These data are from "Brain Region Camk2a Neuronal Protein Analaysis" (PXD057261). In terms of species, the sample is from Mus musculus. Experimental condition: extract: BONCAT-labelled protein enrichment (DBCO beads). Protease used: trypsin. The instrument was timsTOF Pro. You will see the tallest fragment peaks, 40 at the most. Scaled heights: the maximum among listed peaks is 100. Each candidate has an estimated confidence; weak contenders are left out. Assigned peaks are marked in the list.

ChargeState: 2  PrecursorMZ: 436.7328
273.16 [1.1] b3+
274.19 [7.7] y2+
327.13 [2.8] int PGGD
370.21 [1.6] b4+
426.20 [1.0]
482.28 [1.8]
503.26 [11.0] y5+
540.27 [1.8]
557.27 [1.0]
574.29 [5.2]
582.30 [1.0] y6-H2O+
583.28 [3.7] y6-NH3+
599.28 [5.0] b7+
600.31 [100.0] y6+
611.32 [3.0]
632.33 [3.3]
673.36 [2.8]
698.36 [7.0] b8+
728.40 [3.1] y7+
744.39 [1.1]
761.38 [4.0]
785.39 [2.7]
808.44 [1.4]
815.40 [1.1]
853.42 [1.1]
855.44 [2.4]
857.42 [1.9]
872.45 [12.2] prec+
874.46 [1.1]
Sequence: SGKPGGDVR, very strong
Elemental formula: C35H61N13O13
Theoretical neutral mass: 871.4512 Da
Precursor error: -0.2 ppm
Matched intensity: 81%
Cleavages seen: 5 of 8
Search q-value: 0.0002
Protein match: Succinyl-CoA:3-ketoacid coenzyme A transferase 1, mitochondrial (Oxct1, Q9D0K2)
Position in protein: 294-302